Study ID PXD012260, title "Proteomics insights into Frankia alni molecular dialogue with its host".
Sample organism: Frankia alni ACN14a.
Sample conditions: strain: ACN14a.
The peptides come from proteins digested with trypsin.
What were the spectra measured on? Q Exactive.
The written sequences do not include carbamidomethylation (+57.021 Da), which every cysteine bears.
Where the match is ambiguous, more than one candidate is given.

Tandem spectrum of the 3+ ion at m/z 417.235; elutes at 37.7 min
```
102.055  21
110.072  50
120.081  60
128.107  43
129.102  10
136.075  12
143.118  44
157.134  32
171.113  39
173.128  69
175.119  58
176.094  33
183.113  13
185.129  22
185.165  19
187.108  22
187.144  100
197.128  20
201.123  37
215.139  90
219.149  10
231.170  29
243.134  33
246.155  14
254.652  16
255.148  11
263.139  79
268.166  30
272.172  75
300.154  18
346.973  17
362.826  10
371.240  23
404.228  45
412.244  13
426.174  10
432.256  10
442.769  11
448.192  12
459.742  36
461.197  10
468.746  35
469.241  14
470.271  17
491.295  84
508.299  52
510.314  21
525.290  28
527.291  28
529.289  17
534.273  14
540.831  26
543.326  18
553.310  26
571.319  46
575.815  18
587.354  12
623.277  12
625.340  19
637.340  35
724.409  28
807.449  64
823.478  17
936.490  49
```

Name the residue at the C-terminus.
Arginine (R)

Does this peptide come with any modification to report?
The answer is no.

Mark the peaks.
175.119 [y1 +R], 272.172 [y2 +P], 371.240 [y3 +V], 508.299 [y4 +H], 254.652 [y4 2+], 637.340 [y5 +E], 807.449 [y7 +GL], 404.228 [y7 2+], 936.490 [y8 +E], 468.746 [y8 2+], 525.290 [y9 2+ +L], 575.815 [y10 2+ +T], 201.123 [b2 +VT], 255.148 [y2-NH3], 459.742 [y8-H2O 2+], 183.113 [b2-H2O], 529.289 [b10-H2O 2+], 173.128 [a2], 300.154 [internal-LEG], 102.055 [immonium E], 110.072 [immonium H]

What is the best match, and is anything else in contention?
VTLEGLEHVPR
ID confidence: 99%
Other possibilities: -